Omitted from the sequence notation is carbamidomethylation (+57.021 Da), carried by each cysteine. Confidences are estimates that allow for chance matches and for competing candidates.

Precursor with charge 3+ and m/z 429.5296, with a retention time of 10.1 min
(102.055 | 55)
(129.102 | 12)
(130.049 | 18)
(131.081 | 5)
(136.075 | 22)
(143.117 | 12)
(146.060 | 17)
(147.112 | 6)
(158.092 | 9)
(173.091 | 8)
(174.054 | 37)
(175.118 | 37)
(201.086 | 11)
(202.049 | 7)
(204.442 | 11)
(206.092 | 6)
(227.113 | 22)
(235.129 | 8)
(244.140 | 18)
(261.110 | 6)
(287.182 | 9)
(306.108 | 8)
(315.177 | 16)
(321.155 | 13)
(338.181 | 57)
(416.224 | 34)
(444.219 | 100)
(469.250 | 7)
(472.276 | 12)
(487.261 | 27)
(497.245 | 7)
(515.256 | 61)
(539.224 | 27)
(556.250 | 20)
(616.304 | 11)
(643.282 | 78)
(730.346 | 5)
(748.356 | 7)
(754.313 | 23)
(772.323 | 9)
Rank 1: SRAEAESW(diox)YR
Est. probability: 0.90
Next best: none in contention
Elemental formula: C54H79N17O20; Calculated monoisotopic mass: 1285.5687 Da; Cleavages seen: 8 of 9; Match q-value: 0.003
Peak assignments:
* 102.055 = immonium E
* 136.075 = immonium Y
* 158.092 = b3++
* 173.091 = int AE-CO
* 175.118 = y1
* 201.086 = int AE
* 227.113 = b2-NH3
* 244.140 = b2
* 287.182 = a3
* 306.108 = int SW(diox)
* 315.177 = b3
* 321.155 = y2-NH3
* 338.181 = y2
* 416.224 = a4
* 444.219 = b4
* 487.261 = a5
* 497.245 = b5-H2O
* 515.256 = b5
* 539.224 = y3-NH3
* 556.250 = y3
* 643.282 = y4
* 754.313 = y5-H2O
* 772.323 = y5

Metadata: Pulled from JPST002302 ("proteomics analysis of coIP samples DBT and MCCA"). The origin of the sample is Mus musculus. Recorded for this sample: treatment: anti-MCCA antibody pull-down. Enzyme used for proteolysis: trypsin. Mass spectrometer: Q Exactive. Fragmentation method: HCD.